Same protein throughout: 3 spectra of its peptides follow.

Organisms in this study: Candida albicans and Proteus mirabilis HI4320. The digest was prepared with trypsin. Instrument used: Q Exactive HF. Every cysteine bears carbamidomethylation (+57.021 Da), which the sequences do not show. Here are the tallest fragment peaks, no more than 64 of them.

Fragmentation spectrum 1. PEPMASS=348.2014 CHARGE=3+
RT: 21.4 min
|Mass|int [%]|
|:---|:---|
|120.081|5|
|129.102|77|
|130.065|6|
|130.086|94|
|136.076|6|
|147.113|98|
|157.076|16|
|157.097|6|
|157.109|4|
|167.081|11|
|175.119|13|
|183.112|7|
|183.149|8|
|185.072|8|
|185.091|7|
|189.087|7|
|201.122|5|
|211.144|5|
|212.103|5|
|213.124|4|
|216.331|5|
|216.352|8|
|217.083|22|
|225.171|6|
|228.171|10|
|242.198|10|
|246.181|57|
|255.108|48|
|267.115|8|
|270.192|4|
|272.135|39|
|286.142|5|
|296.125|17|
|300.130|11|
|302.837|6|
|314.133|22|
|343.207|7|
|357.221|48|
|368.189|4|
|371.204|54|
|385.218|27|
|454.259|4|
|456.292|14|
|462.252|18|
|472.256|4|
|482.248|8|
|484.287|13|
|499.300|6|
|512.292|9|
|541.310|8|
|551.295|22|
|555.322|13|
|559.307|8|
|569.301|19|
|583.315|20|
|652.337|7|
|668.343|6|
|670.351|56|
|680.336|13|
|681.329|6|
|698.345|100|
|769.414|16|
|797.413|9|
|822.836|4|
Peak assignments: 147.113 -> y(1); 130.086 -> y(1)-17; 129.102 -> y(1)-18; 246.181 -> y(2); 371.204 -> b(3); 385.218 -> internal DRL; 314.133 -> internal PSE; 462.252 -> y(4); 296.125 -> internal PSE-18; 769.414 -> a(7); 456.292 -> a(4); 484.287 -> b(4); 228.171 -> y(2)-18; 797.413 -> b(7); 559.307 -> y(5); 343.207 -> a(3)
Proposed peptide: VDRLPSEVK
Posterior probability: 99%
Alternatives: none

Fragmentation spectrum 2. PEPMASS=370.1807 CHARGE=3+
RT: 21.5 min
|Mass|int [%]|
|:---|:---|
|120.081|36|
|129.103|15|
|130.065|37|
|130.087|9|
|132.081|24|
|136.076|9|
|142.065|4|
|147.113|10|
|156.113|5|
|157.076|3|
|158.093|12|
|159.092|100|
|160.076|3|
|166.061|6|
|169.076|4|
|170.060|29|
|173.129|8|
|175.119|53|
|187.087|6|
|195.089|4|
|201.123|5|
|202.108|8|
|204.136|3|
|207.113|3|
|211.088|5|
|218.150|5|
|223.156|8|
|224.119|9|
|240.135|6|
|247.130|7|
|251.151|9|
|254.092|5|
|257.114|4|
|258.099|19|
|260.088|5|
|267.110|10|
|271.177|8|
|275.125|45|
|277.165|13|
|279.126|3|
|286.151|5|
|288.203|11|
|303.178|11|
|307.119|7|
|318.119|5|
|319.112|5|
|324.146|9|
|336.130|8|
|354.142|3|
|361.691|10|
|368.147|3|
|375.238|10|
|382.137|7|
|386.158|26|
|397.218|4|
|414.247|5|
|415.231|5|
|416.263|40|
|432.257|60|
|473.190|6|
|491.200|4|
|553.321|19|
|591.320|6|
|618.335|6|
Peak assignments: 159.092 -> immonium W; 432.257 -> y(4); 175.119 -> y(1); 275.125 -> b(2); 386.158 -> b(3)-18; 158.093 -> y(1)-17; 288.203 -> y(2); 267.110 -> internal HE; 375.238 -> y(3); 336.130 -> internal HES-18; 271.177 -> y(2)-17; 173.129 -> internal SL-28; 247.130 -> a(2); 618.335 -> y(5); 473.190 -> b(4)-18; 415.231 -> y(4)-17; 414.247 -> y(4)-18; 201.123 -> internal SL; 491.200 -> b(4); 257.114 -> b(2)-18; 354.142 -> internal HES
Proposed peptide: HHESWGSLR
Posterior probability: 99%
Alternatives: none

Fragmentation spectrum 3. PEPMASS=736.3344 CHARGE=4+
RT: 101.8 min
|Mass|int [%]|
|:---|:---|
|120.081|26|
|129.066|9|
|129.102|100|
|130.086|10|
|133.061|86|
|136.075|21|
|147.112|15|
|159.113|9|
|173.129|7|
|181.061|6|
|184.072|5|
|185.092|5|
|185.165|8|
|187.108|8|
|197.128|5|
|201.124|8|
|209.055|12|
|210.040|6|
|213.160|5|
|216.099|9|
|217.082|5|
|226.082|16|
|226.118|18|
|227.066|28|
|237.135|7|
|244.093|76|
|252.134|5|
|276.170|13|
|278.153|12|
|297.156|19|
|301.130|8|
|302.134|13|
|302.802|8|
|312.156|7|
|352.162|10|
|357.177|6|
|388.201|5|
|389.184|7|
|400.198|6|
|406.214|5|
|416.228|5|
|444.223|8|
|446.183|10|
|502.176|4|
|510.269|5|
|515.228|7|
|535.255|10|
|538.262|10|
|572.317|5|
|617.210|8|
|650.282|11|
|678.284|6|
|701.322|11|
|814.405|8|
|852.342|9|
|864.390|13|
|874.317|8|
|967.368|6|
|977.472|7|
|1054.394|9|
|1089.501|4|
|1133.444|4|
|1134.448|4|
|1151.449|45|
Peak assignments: 129.102 -> y(1)-18; 244.093 -> b(2); 1151.449 -> y(10); 227.066 -> b(2)-17; 120.081 -> immonium F; 136.075 -> immonium Y; 297.156 -> internal PQA; 226.082 -> b(2)-18; 147.112 -> y(1); 302.134 -> internal SVD; 278.153 -> y(2); 650.282 -> y(5); 130.086 -> y(1)-17; 535.255 -> y(4); 352.162 -> internal DVH; 852.342 -> y(7); 216.099 -> a(2); 1054.394 -> y(9); 444.223 -> internal PQAF; 389.184 -> y(3)-17; 515.228 -> internal DVHY; 357.177 -> b(3); 967.368 -> y(8); 400.198 -> internal VHY; 406.214 -> y(3); 572.317 -> internal PQAFK; 388.201 -> y(3)-18; 502.176 -> internal PSDSD; 1134.448 -> y(10)-18 isotope; 1089.501 -> b(19)^2; 1133.444 -> y(10)-18
Proposed peptide: DQLSVDVHYYPQAFKPSDSDDEQMK
Posterior probability: 99%
Alternatives: none

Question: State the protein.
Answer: MltA-interacting protein (mipA, B4EXT9, Proteus mirabilis).

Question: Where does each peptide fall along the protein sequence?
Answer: DQLSVDVHYYPQAFKPSDSDDEQMK (78-102), HHESWGSLR (119-127), VDRLPSEVK (221-229).

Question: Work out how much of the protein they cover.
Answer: 43/250 residues (17%).